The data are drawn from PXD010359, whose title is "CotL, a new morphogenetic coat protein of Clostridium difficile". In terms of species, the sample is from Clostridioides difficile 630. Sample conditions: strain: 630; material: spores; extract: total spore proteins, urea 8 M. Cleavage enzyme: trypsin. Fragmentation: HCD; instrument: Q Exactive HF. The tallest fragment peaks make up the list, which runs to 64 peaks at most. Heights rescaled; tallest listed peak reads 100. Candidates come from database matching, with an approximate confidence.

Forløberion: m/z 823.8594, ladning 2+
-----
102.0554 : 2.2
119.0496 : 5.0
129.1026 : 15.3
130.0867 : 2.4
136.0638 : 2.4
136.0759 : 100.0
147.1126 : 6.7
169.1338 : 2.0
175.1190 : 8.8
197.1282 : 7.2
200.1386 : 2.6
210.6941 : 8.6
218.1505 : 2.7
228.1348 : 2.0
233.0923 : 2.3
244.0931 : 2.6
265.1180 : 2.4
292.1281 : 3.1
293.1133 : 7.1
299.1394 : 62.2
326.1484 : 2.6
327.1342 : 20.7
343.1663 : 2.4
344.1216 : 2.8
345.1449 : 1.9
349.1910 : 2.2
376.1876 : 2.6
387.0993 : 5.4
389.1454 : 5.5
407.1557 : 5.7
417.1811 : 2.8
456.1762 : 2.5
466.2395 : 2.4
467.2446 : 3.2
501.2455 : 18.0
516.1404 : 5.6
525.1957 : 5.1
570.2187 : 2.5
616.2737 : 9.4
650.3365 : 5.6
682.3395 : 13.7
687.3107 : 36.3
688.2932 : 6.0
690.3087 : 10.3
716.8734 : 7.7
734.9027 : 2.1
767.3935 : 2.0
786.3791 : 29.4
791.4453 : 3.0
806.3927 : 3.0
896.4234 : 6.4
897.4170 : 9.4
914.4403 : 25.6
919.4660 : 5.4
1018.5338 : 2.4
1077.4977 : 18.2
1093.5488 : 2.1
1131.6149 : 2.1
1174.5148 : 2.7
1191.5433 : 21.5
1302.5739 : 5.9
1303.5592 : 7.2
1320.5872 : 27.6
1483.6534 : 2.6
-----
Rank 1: YYENYQVADRYY
Chance of being right: 99%
PTMs: none
Elemental formula: C77H99N17O24
Precursor error: -0.4 ppm
Intensity explained: 73%
Protein: Spore coat protein CotA (cotA, Q186G8)
Position in protein: 27-38
Termini: one end was not made by the enzyme
Residues whose order the peaks leave open: none
Identified fragments: immonium E 102.06, immonium Y 136.08, int QV-CO 200.14, int QV 228.13, int EN 244.09, int YE-CO 265.12, int YQ 292.13, int YE 293.11, a2 299.14, b2 327.13, y2 345.14, int YEN-H2O 389.15, int YEN 407.16, b3 456.18, y3 501.25, b4 570.22, y4 616.27, y5 687.31, y6 786.38, y7-H2O 896.42, y7-NH3 897.42, y7 914.44, y8 1077.50, y9-NH3 1174.51, y9 1191.54, b10 1302.57, y10-NH3 1303.56, y10 1320.59, y11 1483.65